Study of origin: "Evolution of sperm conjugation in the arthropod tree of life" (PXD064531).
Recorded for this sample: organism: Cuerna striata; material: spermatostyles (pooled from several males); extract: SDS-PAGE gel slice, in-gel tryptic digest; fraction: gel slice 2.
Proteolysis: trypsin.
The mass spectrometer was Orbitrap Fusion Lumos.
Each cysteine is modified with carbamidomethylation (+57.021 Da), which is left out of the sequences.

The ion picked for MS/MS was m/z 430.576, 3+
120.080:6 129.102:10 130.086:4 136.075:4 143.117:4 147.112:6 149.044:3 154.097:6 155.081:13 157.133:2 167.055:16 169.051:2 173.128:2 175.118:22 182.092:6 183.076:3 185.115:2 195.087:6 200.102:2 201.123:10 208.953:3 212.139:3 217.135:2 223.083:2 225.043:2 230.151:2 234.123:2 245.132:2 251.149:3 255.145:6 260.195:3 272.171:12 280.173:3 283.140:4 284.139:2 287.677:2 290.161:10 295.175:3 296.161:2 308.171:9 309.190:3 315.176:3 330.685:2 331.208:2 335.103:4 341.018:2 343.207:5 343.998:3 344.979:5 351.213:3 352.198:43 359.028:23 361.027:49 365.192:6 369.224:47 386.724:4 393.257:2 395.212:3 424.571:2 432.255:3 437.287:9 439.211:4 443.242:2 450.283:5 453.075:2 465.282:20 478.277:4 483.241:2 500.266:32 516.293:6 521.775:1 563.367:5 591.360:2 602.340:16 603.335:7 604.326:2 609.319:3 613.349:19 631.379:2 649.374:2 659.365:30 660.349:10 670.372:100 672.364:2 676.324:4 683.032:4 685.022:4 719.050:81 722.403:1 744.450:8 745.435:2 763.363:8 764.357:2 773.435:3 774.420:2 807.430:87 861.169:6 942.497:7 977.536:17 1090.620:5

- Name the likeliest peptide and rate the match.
  QALGIHGLMPPR
Probability: 0.99

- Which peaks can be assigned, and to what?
  175.118 -> y1 +R | 272.171 -> y2 +P | 369.224 -> y3 +P | 185.115 -> y3^2+ | 500.266 -> y4 +M | 613.349 -> y5 +L | 670.372 -> y6 +G | 807.430 -> y7 +H | 977.536 -> y9 +GI | 1090.620 -> y10 +L | 200.102 -> b2 +QA | 255.145 -> y2-NH3 | 351.213 -> y3-H2O | 483.241 -> y4-NH3 | 182.092 -> b2-H2O | 183.076 -> b2-NH3 | 295.175 -> b3-H2O | 296.161 -> b3-NH3 | 352.198 -> b4-H2O | 465.282 -> b5-H2O | 602.340 -> b6-H2O | 659.365 -> b7-H2O | 660.349 -> b7-NH3 | 773.435 -> b8-NH3 | 386.724 -> b8-H2O^2+ | 424.571 -> precursor-H2O^3+ | 195.087 -> internal-HG | 217.135 -> internal-LM-CO | 245.132 -> internal-LM | 251.149 -> internal-IH | 308.171 -> internal-GIH | 365.192 -> internal-GIHG | 439.211 -> internal-HGLM

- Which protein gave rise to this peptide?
  Malic enzyme N-terminal domain-containing protein (g.38904, A0A1B6H4G2, Cuerna arida), residues 81 to 92.

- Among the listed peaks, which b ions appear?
  b2.

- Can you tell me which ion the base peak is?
  The peak at m/z 670.372 is the ion y6, which here means the last 6 residues (GLMPPR), charge 1+.

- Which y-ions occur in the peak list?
  y1, y2, y3, y4, y5, y6, y7, y9 and y10.